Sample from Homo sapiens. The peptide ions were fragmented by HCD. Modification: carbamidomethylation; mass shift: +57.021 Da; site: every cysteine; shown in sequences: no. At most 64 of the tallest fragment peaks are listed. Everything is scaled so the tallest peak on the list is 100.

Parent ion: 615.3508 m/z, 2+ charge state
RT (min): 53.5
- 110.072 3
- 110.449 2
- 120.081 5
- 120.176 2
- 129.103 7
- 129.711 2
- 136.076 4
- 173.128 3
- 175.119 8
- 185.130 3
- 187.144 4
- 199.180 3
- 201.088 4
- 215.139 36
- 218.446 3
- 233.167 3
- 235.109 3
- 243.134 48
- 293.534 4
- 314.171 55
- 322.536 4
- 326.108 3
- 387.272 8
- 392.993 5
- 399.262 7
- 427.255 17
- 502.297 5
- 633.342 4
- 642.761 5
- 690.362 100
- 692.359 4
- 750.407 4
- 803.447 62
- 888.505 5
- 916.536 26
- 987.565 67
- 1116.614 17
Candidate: IEALLGMDLVR
Confidence: secure, 99%
PTMs: none
Mass error: +1.7 ppm
Share of listed intensity explained: 86%
From protein: Secernin-1 (SCRN1, Q12765)
Position in protein: 104-114
Species: Homo sapiens
Observed mass: 1228.687 Da
Fragment matches: 690.362 y_6 | 987.565 y_9 | 803.447 y_7 | 314.171 b_3 | 243.134 b_2 | 215.139 a_2 | 916.536 y_8 | 427.255 b_4 | 1116.614 y_10 | 387.272 y_3 | 175.119 y_1 | 399.262 a_4 | 502.297 y_4 | 633.342 y_5 | 201.088 EA internal | 185.130 AL internal